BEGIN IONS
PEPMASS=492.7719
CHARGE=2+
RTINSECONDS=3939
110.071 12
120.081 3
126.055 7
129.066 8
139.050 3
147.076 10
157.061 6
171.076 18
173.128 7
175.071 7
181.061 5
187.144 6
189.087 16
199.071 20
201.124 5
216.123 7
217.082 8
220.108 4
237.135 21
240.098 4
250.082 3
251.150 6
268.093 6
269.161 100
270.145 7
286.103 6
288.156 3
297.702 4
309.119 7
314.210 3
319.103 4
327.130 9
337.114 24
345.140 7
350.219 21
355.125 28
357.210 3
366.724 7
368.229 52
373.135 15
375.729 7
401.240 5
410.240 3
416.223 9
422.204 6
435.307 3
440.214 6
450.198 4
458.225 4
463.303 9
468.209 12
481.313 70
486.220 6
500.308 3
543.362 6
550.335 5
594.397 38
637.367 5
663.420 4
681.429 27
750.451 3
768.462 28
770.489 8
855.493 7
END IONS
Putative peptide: ESSSLIVHL
Match confidence: near certain
Lower-ranked matches: none
Mods: none
Chemical formula: C43H73N11O15
Theoretical neutral mass: 983.5288 Da
Precursor error: +0.5 ppm
Share of listed intensity explained: 69%
Bonds covered: 7 of 8
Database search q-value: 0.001
Order not shown by the fragments: H8-L9
Interpreted peaks: 269.161 -> y2; 368.229 -> y3; 481.313 -> y4; 594.397 -> y5; 297.702 -> y5++; 681.429 -> y6; 768.462 -> y7; 855.493 -> y8; 217.082 -> b2; 251.150 -> y2-H2O; 350.219 -> y3-H2O; 463.303 -> y4-H2O; 663.420 -> y6-H2O; 750.451 -> y7-H2O; 375.729 -> y7-H2O++; 199.071 -> b2-H2O; 286.103 -> b3-H2O; 373.135 -> b4-H2O; 486.220 -> b5-H2O; 189.087 -> a2; 147.076 -> int SS-CO; 157.061 -> int SS-H2O; 173.128 -> int SL-CO; 175.071 -> int SS; 201.124 -> int SL; 237.135 -> int VH; 270.145 -> int SSL-H2O; 288.156 -> int SSL; 314.210 -> int SLI; 401.240 -> int SSLI; 110.071 -> imm(H)

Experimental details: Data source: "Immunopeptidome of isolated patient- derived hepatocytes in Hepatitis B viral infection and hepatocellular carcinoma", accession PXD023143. The sample was prepared from Homo sapiens. Sample conditions: extract: HLA-I bound peptides (immunoprecipitation). A protease was not used on the sample before the peptides were measured. Measured on Orbitrap Fusion Lumos (HCD).